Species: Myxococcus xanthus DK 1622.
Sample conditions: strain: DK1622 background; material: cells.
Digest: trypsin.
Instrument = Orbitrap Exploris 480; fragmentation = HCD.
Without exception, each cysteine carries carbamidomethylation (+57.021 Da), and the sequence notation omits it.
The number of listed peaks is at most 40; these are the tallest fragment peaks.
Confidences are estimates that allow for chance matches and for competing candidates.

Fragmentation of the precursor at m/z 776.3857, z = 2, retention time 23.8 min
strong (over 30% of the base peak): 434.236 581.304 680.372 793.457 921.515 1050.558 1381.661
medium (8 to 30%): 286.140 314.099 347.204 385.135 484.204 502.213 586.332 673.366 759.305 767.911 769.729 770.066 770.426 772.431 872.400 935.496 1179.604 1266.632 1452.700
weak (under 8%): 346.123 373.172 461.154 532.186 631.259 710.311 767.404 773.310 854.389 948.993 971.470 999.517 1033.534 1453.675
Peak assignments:
- y5, 581.304
- y6, 680.372
- y9, 1050.558
- y7, 793.457
- y8, 921.515
- y4, 434.236
- y12, 1381.661
- y11, 1266.632
- b3, 286.140
- y10, 1179.604
- b8, 872.400
- y3, 347.204
- b5-H2O, 484.204
- y13, 1452.700
- b5, 502.213
- b4, 373.172
- y9-NH3, 1033.534
- b9, 971.470
- b6, 631.259
- int DSEE, 461.154
- int SEE, 346.123
- b8-H2O, 854.389
Proposed sequence: VADSEEQLVFSTAR, 0.99
Chemical formula: C66H106N18O25
Explained intensity: 78%
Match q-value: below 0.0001
Protein: Uncharacterized protein (MXAN_3953, Q1D5E0)
Location: 839-852
Observed mass: 1550.757 Da
Order not shown by the fragments: T12-R14
Apparently also in the isolation window: SADSDYQPSPDDIYVSPSQVR (3+), giving y5 586.332, y6 673.366, y7 772.431, y8 935.496